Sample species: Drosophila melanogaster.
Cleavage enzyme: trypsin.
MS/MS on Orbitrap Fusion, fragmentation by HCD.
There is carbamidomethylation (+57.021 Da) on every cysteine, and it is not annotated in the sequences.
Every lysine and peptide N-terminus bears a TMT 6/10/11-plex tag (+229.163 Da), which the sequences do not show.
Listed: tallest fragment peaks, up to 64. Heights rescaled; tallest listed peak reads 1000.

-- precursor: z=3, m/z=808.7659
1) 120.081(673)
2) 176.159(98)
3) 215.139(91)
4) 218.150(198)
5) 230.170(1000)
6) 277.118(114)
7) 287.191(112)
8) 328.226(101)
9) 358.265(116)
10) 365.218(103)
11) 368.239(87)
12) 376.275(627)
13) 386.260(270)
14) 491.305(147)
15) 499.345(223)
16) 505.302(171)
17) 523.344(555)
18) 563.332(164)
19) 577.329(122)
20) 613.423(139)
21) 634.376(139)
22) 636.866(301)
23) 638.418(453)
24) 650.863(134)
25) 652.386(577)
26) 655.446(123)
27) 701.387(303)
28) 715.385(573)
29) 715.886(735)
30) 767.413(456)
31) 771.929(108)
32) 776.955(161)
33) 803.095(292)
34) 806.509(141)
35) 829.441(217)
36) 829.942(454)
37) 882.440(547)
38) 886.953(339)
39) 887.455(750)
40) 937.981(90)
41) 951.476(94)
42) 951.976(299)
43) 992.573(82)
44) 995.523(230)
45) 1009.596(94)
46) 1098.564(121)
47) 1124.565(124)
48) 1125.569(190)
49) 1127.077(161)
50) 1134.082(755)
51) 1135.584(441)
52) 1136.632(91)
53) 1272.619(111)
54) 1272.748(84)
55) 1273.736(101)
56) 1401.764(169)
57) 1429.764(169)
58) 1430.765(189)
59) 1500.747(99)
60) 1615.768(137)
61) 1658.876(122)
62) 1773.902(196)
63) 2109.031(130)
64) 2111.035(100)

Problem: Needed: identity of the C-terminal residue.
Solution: K, lysine.

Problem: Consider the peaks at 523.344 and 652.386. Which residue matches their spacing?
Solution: The two peaks differ by 129.042; this matches glutamate (E), residue mass 129.043.

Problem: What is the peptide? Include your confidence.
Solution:
1) GVIRPAGEGSFEIDDEFK 0.99

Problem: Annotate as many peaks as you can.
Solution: 120.08 imm. F, 230.17 tag ion, 277.12 int FE, 287.19 b1, 328.23 b4^2, 358.27 a2, 368.24 b5-17^2, 376.28 y1, 386.26 b2, 499.35 b3, 505.30 b8^2, 523.34 y2, 577.33 b10^2, 634.38 y3-18, 638.42 b4-17, 650.86 b11^2, 652.39 y3, 655.45 b4, 715.39 b12^2, 715.89 b12^2 iso1, 767.41 y4, 771.93 b13^2, 803.10 p-17^3, 806.51 b6-17, 829.44 b14^2, 882.44 y5, 886.95 b15^2, 951.48 b16^2, 992.57 b8-17, 995.52 y6, 1009.60 b8, 1124.57 y7, 1136.63 b10-17, 1401.76 a12, 1429.76 b12, 1430.77 b12 iso1